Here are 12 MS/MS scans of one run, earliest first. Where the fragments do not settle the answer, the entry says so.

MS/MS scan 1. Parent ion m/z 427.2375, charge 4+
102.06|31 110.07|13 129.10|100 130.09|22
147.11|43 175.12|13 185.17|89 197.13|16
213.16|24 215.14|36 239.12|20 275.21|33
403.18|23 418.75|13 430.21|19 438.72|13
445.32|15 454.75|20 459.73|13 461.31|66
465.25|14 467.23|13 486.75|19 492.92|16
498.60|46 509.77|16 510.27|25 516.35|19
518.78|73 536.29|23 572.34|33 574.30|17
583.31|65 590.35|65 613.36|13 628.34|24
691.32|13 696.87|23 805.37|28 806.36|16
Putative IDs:
- VITHDIH(+15.99)ANVESVKK (prob. 0.60)
- VITH(+15.99)DIHANVESVKK (prob. 0.05)
The doubt is over which residue is modified.
Ion assignments (top candidate): y1 147.11; y2 275.21; y4 461.31; y5 590.35; y11^2+ 628.34; y12^2+ 696.87; y13^3+ 498.60; y14^3+ 536.29; b2 213.16; y1-18 129.10; y1-17 130.09; y5-18 572.34; a2 185.17; internal-IT-18 197.13; internal-IT 215.14; internal-TH 239.12; internal-ITHD 467.23; imm E 102.06; imm H 110.07

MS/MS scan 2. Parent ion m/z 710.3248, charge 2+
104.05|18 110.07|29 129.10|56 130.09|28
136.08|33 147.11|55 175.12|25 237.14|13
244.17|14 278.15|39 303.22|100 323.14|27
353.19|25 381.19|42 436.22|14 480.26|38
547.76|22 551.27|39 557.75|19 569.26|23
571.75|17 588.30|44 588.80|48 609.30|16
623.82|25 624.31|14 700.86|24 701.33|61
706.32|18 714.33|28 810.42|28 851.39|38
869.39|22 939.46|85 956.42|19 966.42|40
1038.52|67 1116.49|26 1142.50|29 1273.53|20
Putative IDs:
- LD(-18.01)DKDHYSWMK (prob. 0.45)
- LDD(-18.01)KDHYSWMK (prob. 0.45)
The doubt is over which residue is modified.
Ion assignments (top candidate): y1 147.11; y2 278.15; y4 551.27; y5 714.33; y6 851.39; y7 966.42; y8^2+ 547.76; b5 569.26; b6 706.32; b7 869.39; b8 956.42; b9 1142.50; b9^2+ 571.75; b10 1273.53; y1-18 129.10; y1-17 130.09; b4-18 436.22; precursor-18^2+ 701.33; internal-KDH 381.19; imm M 104.05; imm H 110.07; imm Y 136.08

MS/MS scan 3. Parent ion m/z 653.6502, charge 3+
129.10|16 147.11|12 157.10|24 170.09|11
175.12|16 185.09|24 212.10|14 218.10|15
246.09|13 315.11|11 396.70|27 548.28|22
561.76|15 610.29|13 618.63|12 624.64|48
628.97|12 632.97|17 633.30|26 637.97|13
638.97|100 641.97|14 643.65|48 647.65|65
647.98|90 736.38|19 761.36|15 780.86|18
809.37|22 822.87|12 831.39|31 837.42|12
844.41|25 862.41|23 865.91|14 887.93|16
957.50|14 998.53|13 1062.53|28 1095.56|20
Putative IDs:
- SPLTGGIKESNTGGTFAQR and a calcium ion in place of two protons (+37.947 Da), position not fixed by the fragments (prob. 0.40)
Ion assignments: y1 175.12; y7 736.38; y8 837.42; y15^2+ 780.86; y16^2+ 831.39; y17^2+ 887.93; y18^3+ 624.64; b2 185.09; b11^2+ 561.76; y16-17^2+ 822.87; a2 157.10; precursor-18^3+ 647.65; precursor-17^3+ 647.98

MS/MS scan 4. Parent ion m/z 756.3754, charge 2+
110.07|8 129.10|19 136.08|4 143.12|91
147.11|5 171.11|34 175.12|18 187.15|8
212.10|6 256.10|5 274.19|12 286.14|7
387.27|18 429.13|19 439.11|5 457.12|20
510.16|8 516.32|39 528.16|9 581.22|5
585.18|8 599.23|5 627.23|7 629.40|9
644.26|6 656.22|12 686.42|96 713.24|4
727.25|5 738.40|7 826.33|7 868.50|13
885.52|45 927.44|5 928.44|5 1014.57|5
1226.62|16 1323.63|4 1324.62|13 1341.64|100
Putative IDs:
- AVDD(-18.01)DEQAGIEIVR (prob. 0.45)
- AVDDD(-18.01)EQAGIEIVR (prob. 0.45)
The doubt is over which residue is modified.
Ion assignments (top candidate): y1 175.12; y2 274.19; y3 387.27; y4 516.32; y5 629.40; y6 686.42; y8 885.52; y9 1014.57; y11 1226.62; y12 1341.64; b2 171.11; b3 286.14; b6 627.23; b8 826.33; y8-17 868.50; y12-18 1323.63; y12-17 1324.62; a2 143.12; a6 599.23; internal-DD(-18.01)DE 457.12

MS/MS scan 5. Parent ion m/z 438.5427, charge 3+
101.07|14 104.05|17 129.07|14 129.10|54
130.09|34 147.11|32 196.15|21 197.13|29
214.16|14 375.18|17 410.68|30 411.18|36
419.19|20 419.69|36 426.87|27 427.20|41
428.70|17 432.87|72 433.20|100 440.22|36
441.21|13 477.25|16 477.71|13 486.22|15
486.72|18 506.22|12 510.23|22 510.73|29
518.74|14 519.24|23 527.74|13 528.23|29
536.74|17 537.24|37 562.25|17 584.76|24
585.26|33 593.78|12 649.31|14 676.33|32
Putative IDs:
- QITDLLDAAGMK + a calcium ion in place of two protons (+37.947 Da) (site open) (prob. 0.40)
Ion assignments: y1 147.11; y5 477.25; y8^2+ 428.70; y9^2+ 486.22; y10^2+ 536.74; y1-18 129.10; y1-17 130.09; y8-18^2+ 419.69; y9-17^2+ 477.71; y10-18^2+ 527.74; y10-17^2+ 528.23; b4-18 440.22; a1 101.07; a2 214.16; precursor-17^3+ 432.87; imm M 104.05; precursor-17^3+ isotope 433.20; y9^2+ isotope 486.72

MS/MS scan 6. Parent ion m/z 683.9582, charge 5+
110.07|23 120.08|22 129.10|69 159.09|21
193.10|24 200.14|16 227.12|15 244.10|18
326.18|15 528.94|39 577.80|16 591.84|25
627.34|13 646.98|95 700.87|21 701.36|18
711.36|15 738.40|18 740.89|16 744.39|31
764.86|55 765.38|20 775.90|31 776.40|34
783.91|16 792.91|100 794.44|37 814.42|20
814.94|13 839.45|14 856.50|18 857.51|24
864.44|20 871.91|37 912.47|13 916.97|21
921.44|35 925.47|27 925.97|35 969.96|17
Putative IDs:
- AKHQTPLLDQLETGPW(+15.99)PSFVSDIKQEAAHR (prob. 0.30)
- AKHQTPLLDQLETGP(+15.99)WPSFVSDIKQEAAHR (prob. 0.05)
The doubt is over which residue is modified.
Ion assignments (top candidate): y6 711.36; y7 839.45; y10^2+ 577.80; y11^2+ 627.34; y12^2+ 700.87; y13^2+ 744.39; y14^2+ 792.91; y14^3+ 528.94; b2 200.14; b13^2+ 738.40; y14-18^2+ 783.91; imm H 110.07; imm F 120.08; imm W 159.09

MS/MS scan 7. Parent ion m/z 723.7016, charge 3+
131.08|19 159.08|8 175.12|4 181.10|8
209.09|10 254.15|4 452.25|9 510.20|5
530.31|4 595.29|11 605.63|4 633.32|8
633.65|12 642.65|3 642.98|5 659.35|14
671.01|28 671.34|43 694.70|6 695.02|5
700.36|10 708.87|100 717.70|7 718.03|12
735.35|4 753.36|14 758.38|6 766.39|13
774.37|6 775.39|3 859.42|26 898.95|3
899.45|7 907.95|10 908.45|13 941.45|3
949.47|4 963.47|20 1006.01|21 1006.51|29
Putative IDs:
- SALT(-18.01)PWDPFRELDELQNR (prob. 0.90)
Mods: dehydration on T4
Ion assignments: y1 175.12; y4 530.31; y5 659.35; y6 774.37; y11^2+ 708.87; y12^2+ 766.39; y13^2+ 859.42; y14^2+ 907.95; y15^2+ 949.47; y15^3+ 633.32; y16^2+ 1006.01; y16^3+ 671.01; b2 159.08; b5 452.25; b7 753.36; y11-17^2+ 700.36; y14-18^2+ 898.95; b3-18 254.15; b7-18 735.35; a2 131.08; precursor-18^3+ 717.70; precursor-17^3+ 718.03; internal-T(-18.01)P 181.10; internal-PFRELD 758.38; y15^3+ isotope 633.65; y16^3+ isotope 671.34; y14-18^2+ isotope 899.45; y14^2+ isotope 908.45; y16^2+ isotope 1006.51

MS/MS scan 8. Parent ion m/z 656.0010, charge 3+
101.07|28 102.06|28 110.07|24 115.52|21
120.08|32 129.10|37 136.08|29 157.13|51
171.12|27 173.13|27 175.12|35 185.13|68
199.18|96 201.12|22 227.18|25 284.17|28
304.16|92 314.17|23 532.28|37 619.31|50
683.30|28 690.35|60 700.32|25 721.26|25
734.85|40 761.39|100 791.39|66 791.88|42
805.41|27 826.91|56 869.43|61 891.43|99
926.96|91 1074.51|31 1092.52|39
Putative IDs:
- LAEALDGLGETLAASLDER with a sodium ion in place of a proton (+21.982 Da) (unlocalised) (prob. 0.90)
Ion assignments: y1 175.12; y2 304.16; y4 532.28; y5 619.31; y6 690.35; y7 761.39; y14^2+ 734.85; y15^2+ 791.39; y16^2+ 826.91; y17^2+ 891.43; y18^2+ 926.96; b2 185.13; b3 314.17; b8 805.41; b11 1092.52; b11-18 1074.51; a2 157.13; internal-GL 171.12; internal-SL-28 173.13; internal-SL 201.12; imm E 102.06

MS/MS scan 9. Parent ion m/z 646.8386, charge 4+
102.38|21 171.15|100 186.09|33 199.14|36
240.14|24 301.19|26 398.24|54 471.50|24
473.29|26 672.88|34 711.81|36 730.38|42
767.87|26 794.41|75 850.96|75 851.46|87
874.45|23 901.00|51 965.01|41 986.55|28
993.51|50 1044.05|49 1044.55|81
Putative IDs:
- VVNGQTGEVLEDAALVLQAQLPPGK with a calcium ion in place of two protons (+37.947 Da); the site is not settled (prob. 0.40)
Ion assignments: y3 301.19; y4 398.24; y15^2+ 794.41; y16^2+ 850.96; y18^2+ 965.01; y19^2+ 993.51; y20^2+ 1044.05; b2 199.14; a2 171.15; internal-GQ 186.09; y16^2+ isotope 851.46; y20^2+ isotope 1044.55

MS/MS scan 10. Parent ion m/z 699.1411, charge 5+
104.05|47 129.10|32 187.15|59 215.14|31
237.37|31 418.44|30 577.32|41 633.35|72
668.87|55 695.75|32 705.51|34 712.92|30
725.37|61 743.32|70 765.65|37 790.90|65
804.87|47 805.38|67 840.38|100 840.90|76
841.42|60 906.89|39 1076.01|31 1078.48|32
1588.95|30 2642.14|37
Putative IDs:
- TIVHDLFANTETVEAMTDEALDALKHGEVQR + a potassium ion in place of a proton (+37.956 Da) (site open) (prob. 0.40)
Ion assignments: y6 725.37; y11^2+ 633.35; y12^2+ 668.87; y14^2+ 790.90; y15^2+ 841.42; b2 215.14; b14^2+ 804.87; b15^2+ 840.38; b19^2+ 1078.48; a2 187.15; imm M 104.05; b14^2+ isotope 805.38

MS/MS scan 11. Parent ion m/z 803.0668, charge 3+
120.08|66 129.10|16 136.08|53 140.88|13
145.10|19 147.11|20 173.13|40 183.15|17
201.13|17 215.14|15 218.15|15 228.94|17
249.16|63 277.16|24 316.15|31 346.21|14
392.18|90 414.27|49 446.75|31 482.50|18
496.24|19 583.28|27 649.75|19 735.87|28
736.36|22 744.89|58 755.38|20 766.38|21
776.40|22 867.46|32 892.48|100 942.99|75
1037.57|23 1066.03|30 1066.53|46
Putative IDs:
- LYDMPALDPDEVLEQILPVAK + a calcium ion in place of two protons (+37.947 Da) (site open) (prob. 0.40)
Ion assignments: y1 147.11; y2 218.15; y4 414.27; y13^2+ 744.89; y17^2+ 942.99; y19^2+ 1066.03; b2 277.16; b3 392.18; y1-18 129.10; y2-17 201.13; a2 249.16; imm Y 136.08; y19^2+ isotope 1066.53

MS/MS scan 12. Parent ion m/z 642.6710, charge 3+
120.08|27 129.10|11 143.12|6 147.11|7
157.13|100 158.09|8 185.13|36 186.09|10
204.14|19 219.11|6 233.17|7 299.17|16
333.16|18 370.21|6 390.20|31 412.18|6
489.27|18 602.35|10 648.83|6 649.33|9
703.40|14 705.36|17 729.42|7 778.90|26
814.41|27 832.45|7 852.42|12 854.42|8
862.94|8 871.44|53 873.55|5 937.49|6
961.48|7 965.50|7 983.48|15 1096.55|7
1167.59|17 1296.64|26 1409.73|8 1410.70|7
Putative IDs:
- ALNAFIEAIEETLVGEGK, carrying a sodium ion in place of a proton (+21.982 Da) at an undetermined site (prob. 0.90)
Ion assignments: y1 147.11; y2 204.14; y4 390.20; y5 489.27; y6 602.35; y7 703.40; y8 832.45; y9 983.48; y10 1096.55; y11 1167.59; y12 1296.64; y12^2+ 648.83; y13 1409.73; y13^2+ 705.36; y14^2+ 778.90; y15^2+ 814.41; y16^2+ 871.44; b2 185.13; b3 299.17; b4 370.21; y1-18 129.10; y16-17^2+ 862.94; a2 157.13; internal-NA-28 158.09; internal-NA 186.09; internal-AF 219.11; internal-NAF 333.16; imm F 120.08

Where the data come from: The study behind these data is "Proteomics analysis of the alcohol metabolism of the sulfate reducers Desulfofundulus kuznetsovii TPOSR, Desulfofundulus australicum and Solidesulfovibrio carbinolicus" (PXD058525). Experimental condition: material: cells; genotype: wild type; treatment: electron donor: methanol; dose: 20 mM; medium: sulfate basal medium with cobalt and vitamin B12; time: mid-exponential phase. Proteolysis was carried out with trypsin. Setup: Orbitrap Exploris 480, HCD.